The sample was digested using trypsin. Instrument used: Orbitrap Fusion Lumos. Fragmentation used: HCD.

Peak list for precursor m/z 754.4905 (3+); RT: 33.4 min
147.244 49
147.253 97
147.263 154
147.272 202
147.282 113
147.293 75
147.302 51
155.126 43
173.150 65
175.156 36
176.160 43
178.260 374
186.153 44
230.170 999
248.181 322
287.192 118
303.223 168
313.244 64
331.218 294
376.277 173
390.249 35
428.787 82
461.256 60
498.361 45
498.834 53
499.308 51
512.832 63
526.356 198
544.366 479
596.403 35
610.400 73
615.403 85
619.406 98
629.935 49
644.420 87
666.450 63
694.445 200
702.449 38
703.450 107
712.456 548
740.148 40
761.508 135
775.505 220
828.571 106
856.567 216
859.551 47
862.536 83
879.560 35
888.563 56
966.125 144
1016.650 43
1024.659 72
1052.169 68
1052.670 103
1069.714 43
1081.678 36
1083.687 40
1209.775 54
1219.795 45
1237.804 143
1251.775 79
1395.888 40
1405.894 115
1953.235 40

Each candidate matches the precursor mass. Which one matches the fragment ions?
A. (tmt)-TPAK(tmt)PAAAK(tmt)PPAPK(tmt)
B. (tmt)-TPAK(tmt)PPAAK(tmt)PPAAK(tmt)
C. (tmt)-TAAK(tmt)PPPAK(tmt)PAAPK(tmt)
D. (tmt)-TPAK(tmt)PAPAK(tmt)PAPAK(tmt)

Selected: D, (tmt)-TPAK(tmt)PAPAK(tmt)PAPAK(tmt).

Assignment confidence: confident, 99%
Annotation: 230.170 -> cleaved tag | 303.223 -> a(1) | 331.218 -> b(1) | 376.277 -> y(1) | 428.787 -> b(4)^2 | 499.308 -> b(3) | 512.832 -> b(6)^2 | 526.356 -> y(3)-18 | 544.366 -> y(3) | 615.403 -> y(4) | 619.406 -> y(8)^2 | 644.420 -> y(13)^3 | 694.445 -> int(PAK(tmt)PA) | 703.450 -> y(10)^2 | 712.456 -> y(5) | 775.505 -> b(9)^2 | 828.571 -> a(4) | 856.567 -> b(4) | 859.551 -> b(11)^2 | 966.125 -> y(13)^2 | 1024.659 -> b(6) | 1069.714 -> y(6) | 1237.804 -> y(8) | 1405.894 -> y(10)